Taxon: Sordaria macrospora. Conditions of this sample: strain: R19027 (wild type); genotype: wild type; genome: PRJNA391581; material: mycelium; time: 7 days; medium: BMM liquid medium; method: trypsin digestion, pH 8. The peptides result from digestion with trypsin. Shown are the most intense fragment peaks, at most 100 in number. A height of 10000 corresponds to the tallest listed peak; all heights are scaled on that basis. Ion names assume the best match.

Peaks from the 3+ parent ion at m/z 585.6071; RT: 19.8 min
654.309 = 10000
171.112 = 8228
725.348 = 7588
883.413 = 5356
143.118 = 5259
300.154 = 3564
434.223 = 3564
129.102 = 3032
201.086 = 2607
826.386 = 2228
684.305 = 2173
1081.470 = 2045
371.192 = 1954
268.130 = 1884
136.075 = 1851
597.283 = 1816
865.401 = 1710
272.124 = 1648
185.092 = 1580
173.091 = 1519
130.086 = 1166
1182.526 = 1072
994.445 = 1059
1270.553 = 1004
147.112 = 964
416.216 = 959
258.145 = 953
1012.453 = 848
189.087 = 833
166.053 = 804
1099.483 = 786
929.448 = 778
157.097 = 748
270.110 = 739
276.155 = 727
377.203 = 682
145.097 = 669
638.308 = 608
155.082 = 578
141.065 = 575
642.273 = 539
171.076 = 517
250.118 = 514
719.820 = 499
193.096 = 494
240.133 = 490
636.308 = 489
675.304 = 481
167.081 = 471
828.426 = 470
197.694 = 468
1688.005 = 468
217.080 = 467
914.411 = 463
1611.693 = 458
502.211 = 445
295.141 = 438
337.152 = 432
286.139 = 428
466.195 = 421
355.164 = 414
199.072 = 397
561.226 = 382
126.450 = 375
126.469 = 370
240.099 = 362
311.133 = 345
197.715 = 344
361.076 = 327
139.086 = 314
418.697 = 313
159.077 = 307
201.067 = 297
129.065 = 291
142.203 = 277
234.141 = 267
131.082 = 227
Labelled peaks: y(1) +K 147.112; y(2) +E 276.155; y(3) +T 377.203; y(4) +G 434.223; y(5) +Y 597.283; y(6) +G 654.309; y(7) +A 725.348; y(8) +T 826.386; y(9) +G 883.413; y(10) +E 1012.453; y(11) +S 1099.483; b(2) +VA 171.112; b(3) +E 300.154; b(4) +A 371.192; y(1)-H2O 129.102; y(1)-NH3 130.086; y(2)-H2O 258.145; y(4)-H2O 416.216; y(9)-H2O 865.401; y(10)-H2O 994.445; y(11)-H2O 1081.470; y(12)-H2O 1182.526; y(13)-NH3 1270.553; y(14)-NH3++ 684.305; y(15)-NH3++ 719.820; b(7)-H2O 638.308; a(2) 143.118; internal AG 129.065; internal GT-CO 131.082; internal GT-H2O 141.065; internal TA-CO 145.097; internal TA-H2O 155.082; internal PS-CO 157.097; internal GT 159.077; internal PS-H2O 167.081; internal ST-H2O 171.076; internal TA 173.091; internal PS 185.092; internal ST 189.087; internal SE-H2O 199.072; internal AE 201.086; internal SE 217.080; internal PST-H2O 268.130; internal AEA 272.124; internal PST 286.139; internal PSTSE 502.211; Imm-Y 136.075
Ranking:
1. VAEAPSTSEGTAGYGTEK 99%
Modified residues: none; Precursor error: -0.7 ppm; Intensity explained: 87%; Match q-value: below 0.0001; Precursor neutral mass: 1753.799 Da; Order not shown by the fragments: V1-A2, P5-T7